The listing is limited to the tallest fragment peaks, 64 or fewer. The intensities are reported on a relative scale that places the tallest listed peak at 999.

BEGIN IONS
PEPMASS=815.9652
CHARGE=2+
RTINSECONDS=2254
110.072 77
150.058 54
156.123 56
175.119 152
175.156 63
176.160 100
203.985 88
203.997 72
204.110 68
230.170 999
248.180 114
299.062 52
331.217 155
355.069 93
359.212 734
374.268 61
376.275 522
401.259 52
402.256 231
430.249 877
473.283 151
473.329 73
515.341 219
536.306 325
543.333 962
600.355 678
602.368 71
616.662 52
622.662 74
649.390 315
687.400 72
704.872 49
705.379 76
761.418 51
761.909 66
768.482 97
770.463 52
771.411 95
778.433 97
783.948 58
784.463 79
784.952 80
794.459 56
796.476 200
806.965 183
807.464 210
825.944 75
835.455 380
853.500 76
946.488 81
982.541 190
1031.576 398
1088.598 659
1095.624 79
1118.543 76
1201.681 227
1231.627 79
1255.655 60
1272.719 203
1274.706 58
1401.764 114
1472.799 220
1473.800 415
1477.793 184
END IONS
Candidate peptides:
1. [+229.1629]-EALGPVGELC[+57.0215]K[+229.1629] | firm, 99%
Formula: C66[13C]8H125N15[15N]2O21S
Calculated mass: 1629.9166 Da
Mass error: -0.4 ppm
Cleavages seen: 9 of 10
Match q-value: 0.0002
Precursor neutral mass: 1629.916 Da
Residues whose order the peaks leave open: P5-V6
Fragment assignments: y(1) at 376.275, y(2) at 536.306, y(3) at 649.390, y(4) at 778.433, y(5) at 835.455, y(7) at 1031.576, y(8) at 1088.598, y(9) at 1201.681, y(10) at 1272.719, b(1) at 359.212, b(2) at 430.249, b(3) at 543.333, b(4) at 600.355, b(6) at 796.476, b(7) at 853.500, b(8) at 982.541, b(9) at 1095.624, b(10) at 1255.655, a(1) at 331.217, a(2) at 402.256, a(3) at 515.341, a(6) at 768.482, precursor-H2O^2+ at 806.965, intact tag at 230.170, precursor-H2O^2+ isotope at 807.464

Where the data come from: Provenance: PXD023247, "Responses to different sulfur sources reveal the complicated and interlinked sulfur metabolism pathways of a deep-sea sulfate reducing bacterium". The sample analysed here came from Oceanidesulfovibrio marinus. The sample: run type: fraction series; strain: CS1; material: cells. Cleaved with trypsin. Data were collected with HCD fragmentation on Q Exactive Plus.